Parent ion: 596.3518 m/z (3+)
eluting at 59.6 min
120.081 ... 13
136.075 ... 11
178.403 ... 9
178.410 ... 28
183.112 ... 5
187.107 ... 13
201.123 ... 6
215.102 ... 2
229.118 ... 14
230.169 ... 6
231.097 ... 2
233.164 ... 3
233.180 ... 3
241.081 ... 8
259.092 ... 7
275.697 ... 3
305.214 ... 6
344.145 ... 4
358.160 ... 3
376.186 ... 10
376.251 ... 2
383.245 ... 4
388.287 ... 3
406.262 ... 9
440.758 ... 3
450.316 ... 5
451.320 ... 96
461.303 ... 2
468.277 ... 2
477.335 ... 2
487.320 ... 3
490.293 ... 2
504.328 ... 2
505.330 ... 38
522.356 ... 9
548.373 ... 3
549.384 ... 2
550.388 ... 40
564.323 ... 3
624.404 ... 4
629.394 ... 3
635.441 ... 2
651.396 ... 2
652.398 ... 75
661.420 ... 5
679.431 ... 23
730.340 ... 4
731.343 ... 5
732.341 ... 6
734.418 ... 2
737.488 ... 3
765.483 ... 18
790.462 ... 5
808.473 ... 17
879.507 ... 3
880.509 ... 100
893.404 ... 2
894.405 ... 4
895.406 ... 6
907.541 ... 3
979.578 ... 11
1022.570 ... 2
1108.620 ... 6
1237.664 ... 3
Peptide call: (tmtpro)-TVFIDVEEVK(tmtpro) (very strong, 99%)
Modified residues: a TMTpro tag on the N-terminus and a TMTpro tag on K10 | Molecular formula: C70[13C]14H137N13[15N]4O24 | Calculated monoisotopic mass: 1786.0373 Da | Precursor error: -2.1 ppm | Explained intensity: 79% | Cleavages seen: 9 of 9 | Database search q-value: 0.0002 | Organism: Homo sapiens | Residues whose order the peaks leave open: none
Peaks accounted for: 451.320 y1, 550.388 y2, 275.697 y2²⁺, 679.431 y3, 808.473 y4, 907.541 y5, 1022.570 y6, 406.262 b1, 505.330 b2, 652.398 b3, 765.483 b4, 880.509 b5, 979.578 b6, 1108.620 b7, 1237.664 b8, 661.420 y3-H2O, 790.462 y4-H2O, 487.320 b2-H2O, 477.335 a2, 624.404 a3, 737.488 a4, 187.107 int DV-CO, 201.123 int ID-CO, 215.102 int DV, 229.118 int ID, 231.097 int EE-CO, 241.081 int EE-H2O, 259.092 int EE, 344.145 int DVE, 358.160 int VEE, 376.186 int FID, 120.081 immonium F, 305.214 whole tag

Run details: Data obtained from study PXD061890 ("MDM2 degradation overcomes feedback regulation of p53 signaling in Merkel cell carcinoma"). The sample was taken from Homo sapiens. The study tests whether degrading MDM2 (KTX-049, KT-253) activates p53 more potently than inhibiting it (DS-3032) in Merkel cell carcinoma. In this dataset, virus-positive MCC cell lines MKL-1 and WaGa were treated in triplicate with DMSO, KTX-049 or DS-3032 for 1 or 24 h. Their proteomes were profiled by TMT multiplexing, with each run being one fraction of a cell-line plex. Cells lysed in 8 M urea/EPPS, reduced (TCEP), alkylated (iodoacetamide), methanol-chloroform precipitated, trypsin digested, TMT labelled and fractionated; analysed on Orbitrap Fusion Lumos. Proteolysis was carried out with trypsin. MS instrument: Orbitrap Fusion Lumos | fragmentation: HCD.